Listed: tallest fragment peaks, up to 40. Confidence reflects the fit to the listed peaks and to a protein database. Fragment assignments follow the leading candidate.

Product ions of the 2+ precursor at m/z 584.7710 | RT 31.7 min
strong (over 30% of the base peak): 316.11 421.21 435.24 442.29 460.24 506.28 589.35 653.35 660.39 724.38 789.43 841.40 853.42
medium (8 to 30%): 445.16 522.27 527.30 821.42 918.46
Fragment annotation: 435.24 = y3 +LM[Oxidation]R; 506.28 = y4 +A; 653.35 = y5 +F; 724.38 = y6 +A; 853.42 = y7 +E; 316.11 = b3 +DAE; 445.16 = b4 +E; 589.35 = y5-CH4SO; 660.39 = y6-CH4SO; 789.43 = y7-CH4SO
Match: DAEEAFALM[Oxidation]R
Certainty: secure, 99%
Formula: C49H77N13O18S
Mass error: +3.8 ppm
Matched intensity: 75%
Cleavages seen: 5 of 9
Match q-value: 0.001
Neutral mass: 1167.527 Da

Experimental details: Derived from Arabidopsis thaliana. Conditions of this sample: strain: Col-0; time: 2.5 weeks growth; medium: soil, 16 hour photoperiod. The enzyme used for digestion was trypsin. Note that the instrument was Q Exactive.